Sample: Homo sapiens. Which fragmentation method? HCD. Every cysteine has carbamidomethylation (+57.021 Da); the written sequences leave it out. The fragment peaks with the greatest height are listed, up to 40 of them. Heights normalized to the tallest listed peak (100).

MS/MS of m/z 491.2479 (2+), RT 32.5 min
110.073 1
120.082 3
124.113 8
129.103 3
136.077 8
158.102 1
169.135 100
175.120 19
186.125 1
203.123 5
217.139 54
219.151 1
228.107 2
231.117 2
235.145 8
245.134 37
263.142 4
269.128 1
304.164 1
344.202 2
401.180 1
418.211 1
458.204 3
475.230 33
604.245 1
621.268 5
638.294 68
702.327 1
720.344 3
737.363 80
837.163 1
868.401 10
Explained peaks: y1 = 175.120 | y2 = 304.164 | y3 = 418.211 | y4 = 475.230 | y5 = 638.294 | y6 = 737.363 | y7 = 868.401 | b2 = 245.134 | b3 = 344.202 | y3-NH3 = 401.180 | y4-NH3 = 458.204 | y5-NH3 = 621.268 | a2 = 217.139 | MV-CO internal = 203.123 | MV internal = 231.117 | VY-CO internal = 235.145 | VY internal = 263.142 | imm Y = 136.077
Proposed peptide: LMVYGNER (firm, 99%)
Chemical formula: C42H68N12O13S | Mass error: +6.4 ppm | Matched intensity: 73% | Bonds covered: 7 of 7 | Source protein: Phosphatidylinositol-binding clathrin assembly protein (PICALM, Q13492) | Protein positions: 85-92 | Species: Homo sapiens | Residues the ladder does not order: none